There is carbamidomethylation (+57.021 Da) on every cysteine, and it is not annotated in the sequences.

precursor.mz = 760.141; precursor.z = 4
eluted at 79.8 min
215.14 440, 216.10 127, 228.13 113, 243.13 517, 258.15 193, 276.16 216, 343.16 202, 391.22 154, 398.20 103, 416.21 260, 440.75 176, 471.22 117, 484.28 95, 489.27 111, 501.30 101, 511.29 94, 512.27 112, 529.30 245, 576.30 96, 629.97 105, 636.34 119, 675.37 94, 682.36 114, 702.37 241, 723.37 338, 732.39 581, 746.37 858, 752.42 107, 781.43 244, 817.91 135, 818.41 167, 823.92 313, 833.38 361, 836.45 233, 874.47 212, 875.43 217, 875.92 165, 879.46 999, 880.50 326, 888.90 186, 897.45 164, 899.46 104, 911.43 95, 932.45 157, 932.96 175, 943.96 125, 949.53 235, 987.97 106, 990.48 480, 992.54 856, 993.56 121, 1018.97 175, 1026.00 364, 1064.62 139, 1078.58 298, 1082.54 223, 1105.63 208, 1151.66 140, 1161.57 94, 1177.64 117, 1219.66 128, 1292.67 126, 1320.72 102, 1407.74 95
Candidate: TQRPGAAVVLASHDGADFADALKPMLEEK - very strong
Chemical formula: C132H213N37O43S
Calculated monoisotopic mass: 3036.5339 Da
Matched intensity: 37%
Bond coverage: 14 of 28
Protein match: NYN domain-containing protein (MXAN_6701, Q1CXQ5)
Neutral mass: 3036.535 Da
Residues the ladder does not order: T1-A7, L10-A11, H13-D14, G15-D17, P24-E27, E28-K29
Explained peaks:
| m/z | ion |
|---|---|
| 258.15 | y2-H2O |
| 276.16 | y2 |
| 391.22 | b8 2+ |
| 440.75 | b9 2+ |
| 471.22 | int(PMLE) |
| 682.36 | b7 |
| 702.37 | b14 2+ |
| 746.37 | y6 |
| 781.43 | b8 |
| 817.91 | y15 2+ |
| 818.41 | y15 2+ 13C |
| 823.92 | b17 2+ |
| 874.47 | y7 |
| 880.50 | b9 |
| 897.45 | b18 2+ |
| 932.96 | b19 2+ |
| 943.96 | y17 2+ |
| 990.48 | b20 2+ |
| 1026.00 | b21 2+ |
| 1064.62 | b11 |
| 1082.54 | b22 2+ |
| 1151.66 | b12 |
Likely interfering peptide: ISTNLLFGVENSVK (2+), giving b4 416.21, b5 529.30, y5 576.30, y6 675.37, y7 732.39, y8 879.46, y9 992.54, y10 1105.63, y11 1219.66, y12 1320.72, y13 1407.74

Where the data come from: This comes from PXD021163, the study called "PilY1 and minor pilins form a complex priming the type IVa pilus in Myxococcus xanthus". This one is from Myxococcus xanthus DK 1622. The sample: strain: DK1622 derivative. The peptides come from proteins digested with trypsin. The instrument used was Q Exactive.